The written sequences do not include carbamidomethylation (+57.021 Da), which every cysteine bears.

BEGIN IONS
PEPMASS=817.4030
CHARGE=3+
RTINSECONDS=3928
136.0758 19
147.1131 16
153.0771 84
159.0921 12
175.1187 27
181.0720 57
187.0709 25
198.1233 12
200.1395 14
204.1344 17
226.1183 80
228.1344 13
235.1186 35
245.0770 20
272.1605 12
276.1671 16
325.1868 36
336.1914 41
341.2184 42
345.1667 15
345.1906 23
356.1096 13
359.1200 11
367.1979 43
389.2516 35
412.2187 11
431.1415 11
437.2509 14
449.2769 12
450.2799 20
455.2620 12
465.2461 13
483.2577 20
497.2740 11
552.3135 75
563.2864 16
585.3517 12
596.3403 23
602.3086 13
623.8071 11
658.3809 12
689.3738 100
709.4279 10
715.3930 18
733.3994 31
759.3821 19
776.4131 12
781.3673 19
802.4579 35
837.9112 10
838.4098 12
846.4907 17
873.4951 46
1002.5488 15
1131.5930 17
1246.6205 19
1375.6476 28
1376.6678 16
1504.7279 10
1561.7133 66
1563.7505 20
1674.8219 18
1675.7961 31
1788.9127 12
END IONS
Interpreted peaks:
175.1187  y1
276.1671  y2
389.2516  y3
552.3135  y4
689.3738  y5
345.1906  y5^2
802.4579  y6
873.4951  y7
437.2509  y7^2
1002.5488  y8
1131.5930  y9
1246.6205  y10
623.8071  y10^2
1375.6476  y11
1561.7133  y13
781.3673  y13^2
837.9112  y14^2
181.0720  b1
776.4131  b7
759.3821  b7-NH3
465.2461  b9-NH3^2
153.0771  a1
187.0709  int. GE
198.1233  int. PQ-CO
200.1395  int. QV-CO
226.1183  int. PQ
228.1344  int. QV
245.0770  int. ED
272.1605  int. SAL
325.1868  int. PQV
412.2187  int. PQVS
431.1415  int. GEED
483.2577  int. PQVSA
596.3403  int. PQVSAL
136.0758  immonium Y
838.4098  y14^2 iso1
Sequence: [+43.0058]-HPQVSALLGEEDEEALHYLTR
P(correct): 99%
PTMs: carbamylation on the N-terminus; Chemical formula: C106H164N30O37; Calculated mass: 2449.1874 Da; Backbone bonds with an ion: 14 of 20; Protein match: Protein SET (SET, Q01105); Position in protein: 102-122; Species: Homo sapiens; Precursor neutral mass: 2449.187 Da; Stretches of unproven order: P2-L7, G9-E10

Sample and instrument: Taxon: Homo sapiens. Sample details: clinical group: histologically normal; time: adult; material: monocytes; extract: basic reversed-phase peptide fractionation; method: basic reversed-phase fractionation, LTQ Orbitrap Elite; fraction: 09. The fragmentation method was HCD.